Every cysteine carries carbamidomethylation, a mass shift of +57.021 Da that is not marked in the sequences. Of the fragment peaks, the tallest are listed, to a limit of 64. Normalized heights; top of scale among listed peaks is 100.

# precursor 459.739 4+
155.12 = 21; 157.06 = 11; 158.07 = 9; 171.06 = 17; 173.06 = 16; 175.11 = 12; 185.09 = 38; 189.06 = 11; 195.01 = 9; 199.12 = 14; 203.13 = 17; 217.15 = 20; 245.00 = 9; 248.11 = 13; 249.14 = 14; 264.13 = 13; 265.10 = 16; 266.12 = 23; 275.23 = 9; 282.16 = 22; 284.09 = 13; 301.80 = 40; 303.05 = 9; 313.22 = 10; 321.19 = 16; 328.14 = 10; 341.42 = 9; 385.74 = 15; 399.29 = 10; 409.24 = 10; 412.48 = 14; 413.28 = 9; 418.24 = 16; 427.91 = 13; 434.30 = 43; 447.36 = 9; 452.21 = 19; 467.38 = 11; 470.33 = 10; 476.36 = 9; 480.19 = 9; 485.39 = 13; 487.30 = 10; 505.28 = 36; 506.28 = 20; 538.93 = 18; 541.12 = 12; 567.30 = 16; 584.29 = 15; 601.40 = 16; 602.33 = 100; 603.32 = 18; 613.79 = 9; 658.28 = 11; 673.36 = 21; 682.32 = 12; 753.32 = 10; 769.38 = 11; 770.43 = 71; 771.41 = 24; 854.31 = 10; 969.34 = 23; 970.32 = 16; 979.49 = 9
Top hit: TDEK(+8)VDESGPPAPSK(+8)PR(+10) [0.99]
Chemical formula: C58[13C]18H124N14[15N]8O29
Calculated monoisotopic mass: 1834.9271 Da
Protein match: Sister chromatid cohesion protein PDS5 homolog A (PDS5A, Q29RF7)
Location: 1253-1269
Observed mass: 1834.927 Da
Ion assignments:
155.12 = 21 [n/a]; 157.06 = 11 [n/a]; 158.07 = 9 [n/a]; 171.06 = 17 [n/a]; 173.06 = 16 [n/a]; 175.11 = 12 [n/a]; 185.09 = 38 [y1]; 189.06 = 11 [a2]; 195.01 = 9 [n/a]; 199.12 = 14 [n/a]; 203.13 = 17 [n/a]; 217.15 = 20 [n/a]; 245.00 = 9 [n/a]; 248.11 = 13 [n/a]; 249.14 = 14 [n/a]; 264.13 = 13 [y2-H2O]; 265.10 = 16 [y2-NH3]; 266.12 = 23 [n/a]; 275.23 = 9 [n/a]; 282.16 = 22 [y2]; 284.09 = 13 [n/a]; 301.80 = 40 [y5++]; 303.05 = 9 [n/a]; 313.22 = 10 [n/a]; 321.19 = 16 [n/a]; 328.14 = 10 [n/a]; 341.42 = 9 [n/a]; 385.74 = 15 [y7++]; 399.29 = 10 [n/a]; 409.24 = 10 [n/a]; 412.48 = 14 [n/a]; 413.28 = 9 [n/a]; 418.24 = 16 [y3]; 427.91 = 13 [n/a]; 434.30 = 43 [y8++]; 447.36 = 9 [n/a]; 452.21 = 19 [n/a]; 467.38 = 11 [n/a]; 470.33 = 10 [n/a]; 476.36 = 9 [b9-H2O++]; 480.19 = 9 [n/a]; 485.39 = 13 [b9++]; 487.30 = 10 [y4-H2O]; 505.28 = 36 [y4]; 506.28 = 20 [n/a]; 538.93 = 18 [n/a]; 541.12 = 12 [n/a]; 567.30 = 16 [n/a]; 584.29 = 15 [y5-H2O]; 601.40 = 16 [n/a]; 602.33 = 100 [y5]; 603.32 = 18 [y5 iso1]; 613.79 = 9 [n/a]; 658.28 = 11 [n/a]; 673.36 = 21 [y6]; 682.32 = 12 [n/a]; 753.32 = 10 [n/a]; 769.38 = 11 [n/a]; 770.43 = 71 [y7]; 771.41 = 24 [y7 iso1]; 854.31 = 10 [n/a]; 969.34 = 23 [b9]; 970.32 = 16 [b9 iso1]; 979.49 = 9 [n/a]

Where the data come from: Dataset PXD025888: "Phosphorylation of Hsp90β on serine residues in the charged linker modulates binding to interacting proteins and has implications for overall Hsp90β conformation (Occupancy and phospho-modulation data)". The material is from Homo sapiens. The instrument used was Orbitrap Fusion. Low-resolution MS/MS; allow 0.5 m/z on fragment masses.